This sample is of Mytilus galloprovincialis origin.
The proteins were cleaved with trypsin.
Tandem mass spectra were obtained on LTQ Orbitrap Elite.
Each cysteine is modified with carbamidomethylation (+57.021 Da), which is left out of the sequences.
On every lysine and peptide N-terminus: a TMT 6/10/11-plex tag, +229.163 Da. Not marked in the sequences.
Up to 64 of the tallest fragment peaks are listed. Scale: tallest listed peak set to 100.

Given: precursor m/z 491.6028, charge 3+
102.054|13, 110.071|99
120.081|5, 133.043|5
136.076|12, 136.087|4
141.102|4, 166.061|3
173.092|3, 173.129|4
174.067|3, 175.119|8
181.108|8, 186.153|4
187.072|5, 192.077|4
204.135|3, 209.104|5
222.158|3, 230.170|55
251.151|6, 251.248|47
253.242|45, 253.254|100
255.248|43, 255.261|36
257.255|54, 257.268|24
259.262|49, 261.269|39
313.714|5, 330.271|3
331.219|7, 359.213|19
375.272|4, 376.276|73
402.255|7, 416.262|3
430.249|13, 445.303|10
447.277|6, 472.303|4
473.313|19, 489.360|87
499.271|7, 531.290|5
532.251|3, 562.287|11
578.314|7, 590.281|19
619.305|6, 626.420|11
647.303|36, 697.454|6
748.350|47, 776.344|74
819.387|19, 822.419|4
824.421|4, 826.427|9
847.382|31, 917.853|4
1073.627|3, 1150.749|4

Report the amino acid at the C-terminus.
Lysine [K].

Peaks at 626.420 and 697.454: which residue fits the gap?
The distance between the peaks is 71.034, which fits the residue mass of alanine (A), 71.037.

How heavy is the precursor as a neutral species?
Taking the proton mass 1.00728 off the m/z and then multiplying by 3 gives 1471.787 Da.

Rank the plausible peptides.
EACGEAHLK - 0.99

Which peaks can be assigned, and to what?
* 110.071 = immonium H
* 489.360 = y2
* 776.344 = b5
* 376.276 = y1
* 230.170 = tag ion
* 748.350 = a5
* 647.303 = b4
* 847.382 = b6
* 819.387 = a6
* 359.213 = b1
* 590.281 = b3
* 102.054 = immonium E
* 430.249 = b2
* 562.287 = a3
* 626.420 = y3
* 402.255 = a2
* 331.219 = a1
* 697.454 = y4
* 619.305 = a4
* 313.714 = y3(2+)
* 133.043 = immonium C(cam)

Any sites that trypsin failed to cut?
It has none.

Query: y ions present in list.
y1, y2, y3 and y4.

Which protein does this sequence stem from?
Deoxyribose-phosphate aldolase (MGAL_10B078302, A0A8B6D0R4), residues 191 to 199.